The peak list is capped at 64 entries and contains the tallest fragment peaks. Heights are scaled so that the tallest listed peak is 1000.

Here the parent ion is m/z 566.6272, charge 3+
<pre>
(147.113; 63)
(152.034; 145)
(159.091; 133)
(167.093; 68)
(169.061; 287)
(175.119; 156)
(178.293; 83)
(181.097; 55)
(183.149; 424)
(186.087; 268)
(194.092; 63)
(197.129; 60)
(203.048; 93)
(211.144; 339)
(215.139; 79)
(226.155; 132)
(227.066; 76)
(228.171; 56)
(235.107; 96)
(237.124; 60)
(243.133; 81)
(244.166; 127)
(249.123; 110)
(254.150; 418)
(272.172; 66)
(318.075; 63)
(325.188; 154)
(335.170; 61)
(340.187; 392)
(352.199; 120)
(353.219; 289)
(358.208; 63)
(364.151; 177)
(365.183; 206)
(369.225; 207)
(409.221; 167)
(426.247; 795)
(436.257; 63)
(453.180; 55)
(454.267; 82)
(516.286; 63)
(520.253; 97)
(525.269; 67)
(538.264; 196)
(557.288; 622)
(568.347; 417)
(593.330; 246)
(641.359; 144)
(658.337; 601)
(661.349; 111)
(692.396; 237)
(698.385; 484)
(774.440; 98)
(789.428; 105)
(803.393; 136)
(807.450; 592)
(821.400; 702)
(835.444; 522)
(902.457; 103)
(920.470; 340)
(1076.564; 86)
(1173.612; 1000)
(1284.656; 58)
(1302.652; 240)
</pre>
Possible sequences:
1) GQPLEPK[Formyl]VYTMGPPR (90%)
PTMs: formylation on K7
Calculated monoisotopic mass: 1696.8607 Da
Error: -0.5 ppm
Measured neutral mass: 1696.860 Da
Order taken from the database: G1-Q2, P3-L4
Assignments: 169.06 = b2-NH3, 175.12 = y1, 183.15 = internal PL-CO, 186.09 = b2, 211.14 = internal PL, 215.14 = internal LE-CO, 226.16 = internal PK[Formyl]-CO, 243.13 = internal LE, 254.15 = internal PK[Formyl], 272.17 = y2, 340.19 = internal PLE, 352.20 = y3-NH3, 353.22 = internal PK[Formyl]V, 369.23 = y3, 409.22 = y4-NH3, 426.25 = y4, 453.18 = internal YTMG, 516.29 = internal PK[Formyl]VY, 525.27 = b5, 557.29 = y5, 593.33 = internal PLEPK[Formyl], 658.34 = y6, 692.40 = internal PLEPK[Formyl]V, 803.39 = y7-H2O, 821.40 = y7, 902.46 = y8-H2O, 920.47 = y8, 1076.56 = y9, 1173.61 = y10, 1284.66 = y11-H2O, 1302.65 = y11

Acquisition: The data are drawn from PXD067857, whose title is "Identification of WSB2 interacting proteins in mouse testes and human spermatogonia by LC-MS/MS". The study's record names Homo sapiens and Mus musculus. The sample: material: testis lysate; treatment: anti-WSB2 pull-down. Digested with trypsin. Acquired on Orbitrap Fusion Lumos. Processing: isotope clusters collapsed and converted to charge 1; other peaks left as measured.